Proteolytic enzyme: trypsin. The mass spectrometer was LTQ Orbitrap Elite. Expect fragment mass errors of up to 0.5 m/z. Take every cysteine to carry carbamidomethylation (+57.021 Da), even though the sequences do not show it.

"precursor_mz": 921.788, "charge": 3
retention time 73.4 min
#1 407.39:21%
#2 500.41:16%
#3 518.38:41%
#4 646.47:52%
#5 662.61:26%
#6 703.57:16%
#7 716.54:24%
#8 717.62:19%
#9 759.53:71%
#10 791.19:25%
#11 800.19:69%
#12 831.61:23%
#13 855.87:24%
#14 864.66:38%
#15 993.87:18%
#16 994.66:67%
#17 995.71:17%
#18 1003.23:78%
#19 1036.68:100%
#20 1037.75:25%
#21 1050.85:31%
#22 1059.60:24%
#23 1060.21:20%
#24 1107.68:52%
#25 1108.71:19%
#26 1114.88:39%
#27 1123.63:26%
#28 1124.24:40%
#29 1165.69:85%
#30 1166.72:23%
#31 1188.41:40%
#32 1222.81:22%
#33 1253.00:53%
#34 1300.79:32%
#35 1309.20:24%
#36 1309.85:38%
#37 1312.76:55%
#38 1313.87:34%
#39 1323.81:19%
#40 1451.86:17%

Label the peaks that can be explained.
518.38,y4
646.47,y5
759.53,y6
1036.68,y8
1165.69,y9
1312.76,y10
407.39,b3
716.54,b6
831.61,b7
994.66,b8
1107.68,b9
1222.81,b10
1323.81,b11
662.61,b11^2+
1451.86,b12
800.19,b13^2+
864.66,b14^2+
1003.23,b16^2+
1059.60,b17^2+
1123.63,b18^2+
1188.41,b19^2+
1253.00,b20^2+
1309.20,b21^2+
500.41,y4-H2O
791.19,b13-H2O^2+
1050.85,b17-H2O^2+
1114.88,b18-H2O^2+
855.87,b14-H2O^2+ or b14-NH3^2+
995.71,b8 13C
1037.75,y8 13C
1108.71,b9 13C
1166.72,y9 13C
1313.87,y10 13C

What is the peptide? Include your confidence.
#1 SYRPIVDYIDTQFENYLQEELK (confidence 0.99)

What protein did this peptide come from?
Septin-8 (Septin8, B0BNF1), residues 116 to 137.

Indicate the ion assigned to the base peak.
m/z 1036.68 is labelled y8, which refers to the last 8 residues (NYLQEELK), charge 1+.

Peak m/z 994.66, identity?
The identity of the m/z 994.66 peak is b8: the first 8 residues (SYRPIVDY), charge 1+.